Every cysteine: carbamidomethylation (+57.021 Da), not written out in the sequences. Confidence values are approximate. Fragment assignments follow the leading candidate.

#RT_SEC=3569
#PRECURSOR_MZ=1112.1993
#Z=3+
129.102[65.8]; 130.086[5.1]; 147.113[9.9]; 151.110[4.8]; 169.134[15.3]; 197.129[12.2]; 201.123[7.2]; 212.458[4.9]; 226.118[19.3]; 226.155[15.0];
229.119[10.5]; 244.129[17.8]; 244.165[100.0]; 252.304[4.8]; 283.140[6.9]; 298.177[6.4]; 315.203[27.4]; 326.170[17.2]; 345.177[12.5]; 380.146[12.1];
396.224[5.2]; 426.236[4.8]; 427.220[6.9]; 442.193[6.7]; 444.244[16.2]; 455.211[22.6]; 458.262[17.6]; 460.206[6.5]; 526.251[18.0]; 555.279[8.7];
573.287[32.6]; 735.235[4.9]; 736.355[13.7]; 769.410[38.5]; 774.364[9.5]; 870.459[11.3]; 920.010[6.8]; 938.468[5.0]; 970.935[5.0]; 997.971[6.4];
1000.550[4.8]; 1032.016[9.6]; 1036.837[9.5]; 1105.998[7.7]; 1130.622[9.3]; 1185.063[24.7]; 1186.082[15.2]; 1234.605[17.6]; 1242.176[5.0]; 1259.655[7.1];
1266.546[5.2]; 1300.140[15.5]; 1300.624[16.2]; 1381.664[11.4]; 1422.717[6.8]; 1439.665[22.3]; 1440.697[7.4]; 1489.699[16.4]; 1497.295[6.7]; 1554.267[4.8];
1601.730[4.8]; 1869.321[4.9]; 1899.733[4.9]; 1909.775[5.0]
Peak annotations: 147.113 y(1), 244.165 y(2), 315.203 y(3), 444.244 y(4), 769.410 y(7), 870.459 y(8), 1130.622 y(10), 1259.655 y(11), 1422.717 y(12), 1185.063 y(21)^2+, 1234.605 y(22)^2+, 1300.140 y(23)^2+, 1489.699 y(26)^2+, 229.119 b(2), 458.262 b(4), 573.287 b(5), 736.355 b(6), 1381.664 b(24)^2+, 129.102 y(1)-H2O, 130.086 y(1)-NH3, 226.155 y(2)-H2O, 298.177 y(3)-NH3, 426.236 y(4)-H2O, 427.220 y(4)-NH3, 555.279 b(5)-H2O, 201.123 a(2), 169.134 int(PV-CO), 197.129 int(PV), 244.129 int(DK), 326.170 int(PVE), 345.177 int(DKT), 380.146 int(TDY), 460.206 int(DKTD), 526.251 int(PVEEA)
Proposed peptide: IDKTDYMVGSYGPRAEEYEFLTPVEEAPK (99%)
Mods: none
Formula: C150H224N34O50S
Error: +0.3 ppm
Matched intensity: 71%
Bonds covered: 17 of 28
From protein: Rho GDP-dissociation inhibitor 1 (ARHGDIA, P52565)
Taxon: Homo sapiens

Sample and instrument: Organism(s): Homo sapiens. Sample conditions: clinical group: histologically normal; time: fetal; material: ovary; extract: basic reversed-phase peptide fractionation; method: basic reversed-phase fractionation, LTQ Orbitrap Elite; fraction: 08. The proteins had been digested by trypsin. Fragmentation | HCD.